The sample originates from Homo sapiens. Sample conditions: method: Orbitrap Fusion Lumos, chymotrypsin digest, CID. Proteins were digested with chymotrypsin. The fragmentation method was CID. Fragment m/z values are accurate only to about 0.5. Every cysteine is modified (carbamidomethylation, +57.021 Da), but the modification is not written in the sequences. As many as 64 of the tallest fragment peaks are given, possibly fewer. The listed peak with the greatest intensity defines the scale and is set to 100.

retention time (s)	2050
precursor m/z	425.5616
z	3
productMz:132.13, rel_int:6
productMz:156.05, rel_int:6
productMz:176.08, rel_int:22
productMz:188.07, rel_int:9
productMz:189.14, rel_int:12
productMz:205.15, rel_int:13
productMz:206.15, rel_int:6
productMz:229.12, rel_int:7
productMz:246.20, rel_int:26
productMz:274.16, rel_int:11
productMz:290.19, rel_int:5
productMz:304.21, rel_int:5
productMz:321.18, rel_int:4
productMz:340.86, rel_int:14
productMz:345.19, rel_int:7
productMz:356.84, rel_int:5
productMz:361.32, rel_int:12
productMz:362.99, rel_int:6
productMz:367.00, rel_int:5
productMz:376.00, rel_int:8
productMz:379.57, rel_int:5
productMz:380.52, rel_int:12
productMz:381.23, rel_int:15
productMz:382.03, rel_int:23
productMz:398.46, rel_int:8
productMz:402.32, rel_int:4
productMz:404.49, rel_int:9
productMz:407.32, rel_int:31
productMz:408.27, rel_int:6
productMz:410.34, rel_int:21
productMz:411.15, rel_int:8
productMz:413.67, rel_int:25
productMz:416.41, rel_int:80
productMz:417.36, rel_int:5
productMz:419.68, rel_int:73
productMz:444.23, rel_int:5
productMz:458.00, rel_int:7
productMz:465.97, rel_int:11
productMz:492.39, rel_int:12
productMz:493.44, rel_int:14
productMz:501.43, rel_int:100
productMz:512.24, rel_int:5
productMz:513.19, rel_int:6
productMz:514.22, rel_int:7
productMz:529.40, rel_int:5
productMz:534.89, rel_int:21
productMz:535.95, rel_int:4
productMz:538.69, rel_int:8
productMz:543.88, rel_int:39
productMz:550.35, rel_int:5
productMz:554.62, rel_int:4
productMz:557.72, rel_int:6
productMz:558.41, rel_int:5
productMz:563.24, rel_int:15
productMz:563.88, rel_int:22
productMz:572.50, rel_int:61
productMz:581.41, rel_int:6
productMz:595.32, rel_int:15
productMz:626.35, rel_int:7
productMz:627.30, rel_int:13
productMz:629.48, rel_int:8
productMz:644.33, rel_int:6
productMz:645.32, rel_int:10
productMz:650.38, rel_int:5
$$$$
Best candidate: CLAVVHPHATGL [very high, 98%]
Mods: only the fixed ones | Formula: C56H91N17O15S | Mass error: +2.2 ppm | Backbone bonds with an ion: 8 of 11 | Source protein: Glutathione hydrolase 6 (GGT6, Q6P531) | Protein positions: 135-146 | Organism: Homo sapiens | Precursor neutral mass: 1273.663 Da
Interpreted peaks: 132.13 -> y_1, 189.14 -> y_2, 290.19 -> y_3, 361.32 -> y_4, 595.32 -> y_6, 416.41 -> y_8++, 465.97 -> y_9++, 501.43 -> y_10++, 274.16 -> b_2, 345.19 -> b_3, 444.23 -> b_4, 340.86 -> b_6++, 493.44 -> b_9++, 543.88 -> b_10++, 572.50 -> b_11++, 407.32 -> y_8-H2O++, 534.89 -> b_10-H2O++, 246.20 -> a_2, 419.68 -> p-H2O+++